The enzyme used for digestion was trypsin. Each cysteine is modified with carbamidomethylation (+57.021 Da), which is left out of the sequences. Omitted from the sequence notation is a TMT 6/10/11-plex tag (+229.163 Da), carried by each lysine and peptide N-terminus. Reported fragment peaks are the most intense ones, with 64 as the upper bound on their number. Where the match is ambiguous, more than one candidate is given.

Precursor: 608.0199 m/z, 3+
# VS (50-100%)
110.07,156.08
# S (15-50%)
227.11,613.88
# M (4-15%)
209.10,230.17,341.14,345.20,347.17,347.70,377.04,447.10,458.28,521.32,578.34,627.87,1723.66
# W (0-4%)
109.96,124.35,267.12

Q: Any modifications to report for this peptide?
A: Nope.

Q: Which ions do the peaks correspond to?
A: {"y(1)": 156.08, "Imm-H": 110.07, "y(2)": 227.11, "b(6) 2+": 578.34, "intact tag": 230.17, "b(1)": 345.20, "b(5) 2+": 521.32, "y(2)-H2O": 209.10, "internal PEN": 341.14, "b(2)": 458.28}

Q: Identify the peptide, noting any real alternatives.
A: {"DLKPENVLLDAH": "99%"}

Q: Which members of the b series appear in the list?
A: b1, b2, b5 and b6.